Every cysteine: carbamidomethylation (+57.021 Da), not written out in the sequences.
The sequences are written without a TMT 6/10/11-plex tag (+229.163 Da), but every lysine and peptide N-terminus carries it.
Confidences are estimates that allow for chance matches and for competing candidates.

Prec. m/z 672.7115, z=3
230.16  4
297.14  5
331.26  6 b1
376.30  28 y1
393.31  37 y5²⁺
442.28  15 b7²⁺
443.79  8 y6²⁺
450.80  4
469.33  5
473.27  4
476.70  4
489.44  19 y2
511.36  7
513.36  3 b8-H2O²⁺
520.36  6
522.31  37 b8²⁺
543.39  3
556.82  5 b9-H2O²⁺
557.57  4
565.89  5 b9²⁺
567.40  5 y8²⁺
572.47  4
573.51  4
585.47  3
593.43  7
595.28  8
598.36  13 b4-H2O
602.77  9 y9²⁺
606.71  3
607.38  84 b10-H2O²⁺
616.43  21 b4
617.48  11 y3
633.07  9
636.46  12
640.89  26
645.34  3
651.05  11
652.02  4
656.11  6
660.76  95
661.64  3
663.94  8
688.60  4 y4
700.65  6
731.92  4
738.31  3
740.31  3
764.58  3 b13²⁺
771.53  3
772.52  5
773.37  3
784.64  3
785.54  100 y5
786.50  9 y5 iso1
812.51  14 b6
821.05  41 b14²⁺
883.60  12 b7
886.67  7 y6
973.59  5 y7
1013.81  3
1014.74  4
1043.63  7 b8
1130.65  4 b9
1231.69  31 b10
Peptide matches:
#1 TPSTPVACSTPAQLK, probability 99%
Calculated mass: 2015.1127 Da | Precursor error: -0.0 ppm | Matched intensity: 65% | Backbone bonds with an ion: 11 of 14 | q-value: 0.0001 | Protein match: ATPase family AAA domain-containing protein 2 (ATAD2, Q6PL18) | Taxon: Homo sapiens | Residues the ladder does not order: P2-T4, P5-V6

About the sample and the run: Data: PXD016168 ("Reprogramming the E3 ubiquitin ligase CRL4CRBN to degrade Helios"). The origin of the sample is Homo sapiens. Sample conditions: run type: fraction series; strain: Jurkat; material: cells; health: T-cell acute lymphoblastic leukemia cell line; time: 4 hours; tmt channels: vehicle (DMSO) x3, ALV1 1 µM, ALV2 1 µM; fraction: 11. Cleavage enzyme: trypsin. Note that the data were acquired on Orbitrap Fusion Lumos with CID fragmentation. Fragment m/z values are accurate only to about 0.5.